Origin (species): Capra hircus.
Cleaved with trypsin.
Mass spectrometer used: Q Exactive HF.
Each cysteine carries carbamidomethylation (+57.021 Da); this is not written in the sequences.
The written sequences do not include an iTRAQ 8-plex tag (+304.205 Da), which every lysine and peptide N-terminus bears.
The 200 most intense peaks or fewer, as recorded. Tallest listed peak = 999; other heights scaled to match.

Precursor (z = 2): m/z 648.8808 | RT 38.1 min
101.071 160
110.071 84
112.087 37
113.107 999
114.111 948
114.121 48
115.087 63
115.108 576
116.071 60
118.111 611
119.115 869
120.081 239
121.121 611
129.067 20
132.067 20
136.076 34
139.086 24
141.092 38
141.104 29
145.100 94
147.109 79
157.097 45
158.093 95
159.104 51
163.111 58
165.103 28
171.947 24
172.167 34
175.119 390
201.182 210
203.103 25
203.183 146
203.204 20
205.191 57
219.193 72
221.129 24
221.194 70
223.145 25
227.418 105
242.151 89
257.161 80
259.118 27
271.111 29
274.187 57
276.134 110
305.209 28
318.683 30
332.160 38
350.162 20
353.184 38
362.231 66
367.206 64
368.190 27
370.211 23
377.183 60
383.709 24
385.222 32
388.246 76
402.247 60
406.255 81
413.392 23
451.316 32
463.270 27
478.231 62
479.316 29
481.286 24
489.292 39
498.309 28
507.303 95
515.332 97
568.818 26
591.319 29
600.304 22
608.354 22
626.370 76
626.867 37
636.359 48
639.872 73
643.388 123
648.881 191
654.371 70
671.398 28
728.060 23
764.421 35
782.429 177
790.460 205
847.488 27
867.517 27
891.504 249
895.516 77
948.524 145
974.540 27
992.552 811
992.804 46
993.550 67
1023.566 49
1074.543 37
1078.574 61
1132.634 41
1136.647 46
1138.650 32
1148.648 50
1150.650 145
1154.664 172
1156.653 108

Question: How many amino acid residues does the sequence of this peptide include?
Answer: 8 residues in total.

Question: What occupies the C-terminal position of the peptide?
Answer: Arginine, R.

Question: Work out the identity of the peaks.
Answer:
y1: 175.119
y2: 274.187
y3: 402.247
y4: 515.332
y5: 643.388
y6: 790.460
y7: 891.504
b1: 406.255
b2: 507.303
b3: 654.371
b4: 782.429
b5: 895.516
b6: 1023.566
y1-NH3: 158.093
y2-NH3: 257.161
y3-NH3: 385.222
y4-NH3: 498.309
b2-H2O: 489.292
b3-H2O: 636.359
b4-H2O: 764.421
a2: 479.316
a3: 626.370
parent-H2O 2+: 639.872
parent 2+: 648.881
internal-TFQ: 377.183
imm(Q): 101.071
imm(R-NH3): 112.087
reporter: 113.107
reporter: 114.111
reporter: 114.121
reporter: 115.108
reporter: 118.111
reporter: 119.115
reporter: 121.121

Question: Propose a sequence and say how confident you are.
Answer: TTFQLQVR
Estimated confidence: firm, 99%

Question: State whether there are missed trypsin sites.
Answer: No, none.

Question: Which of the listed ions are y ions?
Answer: y1, y2, y3, y4, y5, y6 and y7.